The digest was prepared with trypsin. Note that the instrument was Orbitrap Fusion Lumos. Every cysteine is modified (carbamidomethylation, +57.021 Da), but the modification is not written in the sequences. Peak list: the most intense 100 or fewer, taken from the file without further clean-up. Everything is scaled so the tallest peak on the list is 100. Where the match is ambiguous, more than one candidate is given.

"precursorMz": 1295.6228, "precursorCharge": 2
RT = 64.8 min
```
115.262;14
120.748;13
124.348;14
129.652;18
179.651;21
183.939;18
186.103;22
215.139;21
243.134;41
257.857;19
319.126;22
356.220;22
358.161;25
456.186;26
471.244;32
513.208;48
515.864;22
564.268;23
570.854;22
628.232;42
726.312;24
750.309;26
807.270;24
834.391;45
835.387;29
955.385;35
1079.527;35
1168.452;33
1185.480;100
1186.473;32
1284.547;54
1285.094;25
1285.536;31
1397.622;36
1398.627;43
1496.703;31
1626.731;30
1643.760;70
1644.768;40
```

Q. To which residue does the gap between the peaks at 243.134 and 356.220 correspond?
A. The residue matching the gap of 113.086 is leucine or isoleucine (L/I), residue mass 113.084.

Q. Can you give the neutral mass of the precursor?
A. Applying (m/z − 1.00728) × 2 yields 2589.231 Da.

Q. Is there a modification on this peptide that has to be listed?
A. The answer is no.

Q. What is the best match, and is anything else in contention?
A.
- ELLEDYALFVLVTENNVDGHQGD	0.98

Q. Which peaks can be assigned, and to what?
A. a2 = 215.14, b2 = 243.13, y3 = 319.13, b3 = 356.22, internal LED = 358.16, y4 = 456.19, internal LLED = 471.24, y5 = 513.21, y6 = 628.23, b7 = 834.39, y9 = 955.39, y11-17 = 1168.45, y11 = 1185.48, y11 13C = 1186.47, y12 = 1284.55, y13 = 1397.62, y13 13C = 1398.63, y14 = 1496.70, y15-17 = 1626.73, y15 = 1643.76, y15 13C = 1644.77